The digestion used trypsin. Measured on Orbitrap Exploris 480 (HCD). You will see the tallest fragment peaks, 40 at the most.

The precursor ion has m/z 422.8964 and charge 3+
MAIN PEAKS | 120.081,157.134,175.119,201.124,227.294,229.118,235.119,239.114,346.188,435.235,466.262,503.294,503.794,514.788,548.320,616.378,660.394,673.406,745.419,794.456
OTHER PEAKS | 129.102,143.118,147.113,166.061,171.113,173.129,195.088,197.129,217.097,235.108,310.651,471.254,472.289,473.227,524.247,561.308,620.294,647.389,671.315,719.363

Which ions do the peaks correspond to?
| m/z | ion |
|---|---|
| 175.119 | y1 +R |
| 435.235 | y3 +PY |
| 548.320 | y4 +I |
| 647.389 | y5 +V |
| 794.456 | y6 +F |
| 466.262 | y7^2 +H |
| 514.788 | y8^2 +P |
| 239.114 | b2 +TH |
| 473.227 | b4 +PH |
| 620.294 | b5 +F |
| 310.651 | b5^2 |
| 719.363 | b6 +V |
| 120.081 | imm(F) |

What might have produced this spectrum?
THPHFVIPYR, 99%